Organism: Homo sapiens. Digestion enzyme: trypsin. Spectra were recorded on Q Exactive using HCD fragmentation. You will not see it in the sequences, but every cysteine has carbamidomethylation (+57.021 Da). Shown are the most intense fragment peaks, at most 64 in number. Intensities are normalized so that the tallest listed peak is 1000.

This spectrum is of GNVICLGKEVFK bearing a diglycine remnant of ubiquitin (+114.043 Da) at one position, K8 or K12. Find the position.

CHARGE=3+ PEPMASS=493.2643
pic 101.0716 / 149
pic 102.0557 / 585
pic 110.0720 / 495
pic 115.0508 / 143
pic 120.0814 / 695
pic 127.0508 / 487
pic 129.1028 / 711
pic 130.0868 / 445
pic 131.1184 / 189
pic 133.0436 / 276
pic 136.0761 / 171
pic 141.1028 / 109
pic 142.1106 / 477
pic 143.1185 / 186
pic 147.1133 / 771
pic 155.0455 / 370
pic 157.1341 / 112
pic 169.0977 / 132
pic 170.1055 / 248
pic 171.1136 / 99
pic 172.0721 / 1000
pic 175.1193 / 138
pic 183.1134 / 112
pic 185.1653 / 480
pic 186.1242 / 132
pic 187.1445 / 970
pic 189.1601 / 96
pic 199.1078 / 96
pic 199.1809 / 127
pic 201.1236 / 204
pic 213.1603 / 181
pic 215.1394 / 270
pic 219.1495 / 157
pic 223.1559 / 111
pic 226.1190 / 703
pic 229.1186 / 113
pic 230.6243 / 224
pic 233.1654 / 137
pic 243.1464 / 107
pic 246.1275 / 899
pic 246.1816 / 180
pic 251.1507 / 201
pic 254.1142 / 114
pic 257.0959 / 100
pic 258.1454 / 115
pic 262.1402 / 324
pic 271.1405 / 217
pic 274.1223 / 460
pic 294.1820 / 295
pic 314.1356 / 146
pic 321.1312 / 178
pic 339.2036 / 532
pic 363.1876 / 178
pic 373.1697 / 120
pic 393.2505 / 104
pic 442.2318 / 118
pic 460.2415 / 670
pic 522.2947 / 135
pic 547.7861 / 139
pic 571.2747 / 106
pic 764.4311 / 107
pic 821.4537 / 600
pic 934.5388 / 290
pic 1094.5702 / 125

The signal assigned to y1 at 147.1133, y2 at 294.1820 and y4 at 522.2947 is compatible with K8 and not with K12. The modified site is K8, giving GNVICLGK[GG]EVFK.

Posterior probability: 99%
Interpreted peaks:
E immonium: 102.0557
F immonium: 120.0814
y1-H2O: 129.1028
y1-NH3: 130.0868
C(cam) immonium: 133.0436
y1: 147.1133
b2-NH3: 155.0455
b2: 172.0721
a3: 243.1464
b3-NH3: 254.1142
b3: 271.1405
y2: 294.1820
y3: 393.2505
y4: 522.2947
y8^2: 547.7861
y5: 764.4311
y6: 821.4537
y7: 934.5388
y8: 1094.5702